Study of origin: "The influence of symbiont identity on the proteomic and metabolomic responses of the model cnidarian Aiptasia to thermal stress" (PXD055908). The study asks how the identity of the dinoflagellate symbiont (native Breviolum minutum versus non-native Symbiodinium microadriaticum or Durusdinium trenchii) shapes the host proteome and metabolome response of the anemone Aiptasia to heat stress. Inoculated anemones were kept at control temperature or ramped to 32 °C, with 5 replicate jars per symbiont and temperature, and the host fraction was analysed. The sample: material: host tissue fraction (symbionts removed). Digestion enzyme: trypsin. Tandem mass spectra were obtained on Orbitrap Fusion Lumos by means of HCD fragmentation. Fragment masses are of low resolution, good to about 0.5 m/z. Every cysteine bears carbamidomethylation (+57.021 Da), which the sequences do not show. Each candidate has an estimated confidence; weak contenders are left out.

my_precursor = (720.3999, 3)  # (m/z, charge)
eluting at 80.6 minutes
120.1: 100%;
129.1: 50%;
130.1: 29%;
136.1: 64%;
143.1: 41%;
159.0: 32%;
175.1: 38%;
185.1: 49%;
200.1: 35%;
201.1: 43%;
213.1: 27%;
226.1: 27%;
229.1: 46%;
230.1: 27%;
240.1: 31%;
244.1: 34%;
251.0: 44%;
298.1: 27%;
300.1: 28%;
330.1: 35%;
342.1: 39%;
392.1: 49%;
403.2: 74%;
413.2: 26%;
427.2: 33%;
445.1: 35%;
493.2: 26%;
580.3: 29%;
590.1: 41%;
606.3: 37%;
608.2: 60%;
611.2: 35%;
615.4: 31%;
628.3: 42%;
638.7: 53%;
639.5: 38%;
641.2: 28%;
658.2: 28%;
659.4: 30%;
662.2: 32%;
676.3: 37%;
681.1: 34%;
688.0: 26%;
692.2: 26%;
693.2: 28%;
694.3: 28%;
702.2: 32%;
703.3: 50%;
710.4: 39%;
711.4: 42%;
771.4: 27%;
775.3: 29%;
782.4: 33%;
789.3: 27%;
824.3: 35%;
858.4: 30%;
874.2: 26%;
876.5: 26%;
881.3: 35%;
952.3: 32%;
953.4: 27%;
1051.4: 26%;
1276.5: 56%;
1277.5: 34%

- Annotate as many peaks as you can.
  y1	175.1
y3++	213.1
y6	782.4
y7	881.3
y8	952.3
y9	1051.4
y10++	590.1
y11	1276.5
y11++	638.7
y12++	703.3
y14++	789.3
y15++	824.3
y16++	874.2
b2	229.1
b3	342.1
b4	413.2
a2	201.1
y12-H2O++ or y12-NH3++	694.3
y11 isotope	1277.5

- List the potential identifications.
  LDLAVAATQPQVAVLEDLHR
Estimated confidence: 0.99

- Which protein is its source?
  Uncharacterized protein (A0A913YMC4), residues 174 to 193.

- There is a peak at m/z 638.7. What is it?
  Peak m/z 638.7 -> y11++: the last 11 residues (PQVAVLEDLHR), charge 2+.

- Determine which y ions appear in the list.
  y1, y3, y6, y7, y8, y9, y10, y11, y12, y14, y15 and y16.